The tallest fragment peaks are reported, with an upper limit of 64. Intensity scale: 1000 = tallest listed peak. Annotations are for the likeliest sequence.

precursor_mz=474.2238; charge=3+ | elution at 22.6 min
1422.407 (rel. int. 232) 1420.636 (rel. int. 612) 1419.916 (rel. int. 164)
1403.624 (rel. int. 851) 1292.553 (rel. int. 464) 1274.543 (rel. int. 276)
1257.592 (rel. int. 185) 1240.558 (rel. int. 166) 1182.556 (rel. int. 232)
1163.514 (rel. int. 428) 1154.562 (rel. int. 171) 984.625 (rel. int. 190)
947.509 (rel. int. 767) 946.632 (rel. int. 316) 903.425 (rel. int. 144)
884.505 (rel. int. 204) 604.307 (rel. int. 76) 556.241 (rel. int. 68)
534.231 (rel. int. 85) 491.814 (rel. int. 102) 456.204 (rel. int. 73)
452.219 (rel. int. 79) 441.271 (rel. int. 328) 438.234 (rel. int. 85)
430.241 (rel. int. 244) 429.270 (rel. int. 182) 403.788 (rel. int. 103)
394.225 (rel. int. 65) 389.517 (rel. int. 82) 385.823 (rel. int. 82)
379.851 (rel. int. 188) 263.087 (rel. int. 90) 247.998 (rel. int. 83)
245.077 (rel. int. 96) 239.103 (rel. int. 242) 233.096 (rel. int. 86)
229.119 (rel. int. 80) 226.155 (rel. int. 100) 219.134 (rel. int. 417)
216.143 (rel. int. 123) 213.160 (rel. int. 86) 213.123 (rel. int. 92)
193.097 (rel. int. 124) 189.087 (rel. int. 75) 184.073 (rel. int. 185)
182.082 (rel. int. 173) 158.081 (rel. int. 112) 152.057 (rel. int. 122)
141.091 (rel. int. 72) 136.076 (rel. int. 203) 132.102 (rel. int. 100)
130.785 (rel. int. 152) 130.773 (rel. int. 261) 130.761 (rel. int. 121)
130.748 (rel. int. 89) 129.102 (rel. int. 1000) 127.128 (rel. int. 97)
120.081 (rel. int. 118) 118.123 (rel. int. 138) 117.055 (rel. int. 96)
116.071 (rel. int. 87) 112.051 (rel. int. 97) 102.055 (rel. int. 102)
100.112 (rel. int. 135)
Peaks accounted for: 182.082 = y1 +Y, 239.103 = y2 +G, 534.231 = y5 +ASH, 903.425 = y9, 452.219 = y9++, 1163.514 = y11 +ME, 1292.553 = y12 +E, 1182.556 = b11, 1274.543 = y12-H2O, 1154.562 = a11, 102.055 = imm. E, 136.076 = imm. Y
Peptide call: KEMESGPKASHGY
Conf.: 98%
Other contenders: -
PTMs: none; Molecular formula: C60H93N17O21S; Precursor error: +3.0 ppm; Bond coverage: 6 of 12; Protein: Hematopoietic lineage cell-specific protein (HCLS1, P14317); Residues: 71-83; Species: Homo sapiens; Neutral mass: 1419.650 Da

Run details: Sample from Homo sapiens. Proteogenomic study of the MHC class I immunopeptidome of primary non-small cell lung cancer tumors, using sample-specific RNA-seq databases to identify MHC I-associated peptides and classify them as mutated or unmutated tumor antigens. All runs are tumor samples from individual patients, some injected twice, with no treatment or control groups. Recorded for this sample: material: lung tumor tissue; clinical group: non-small cell lung carcinoma; extract: MHC class I immunoprecipitation (W6/32), eluted peptides. Take into account that no protease digestion was applied to these peptides. Acquisition instrument: orbitrap.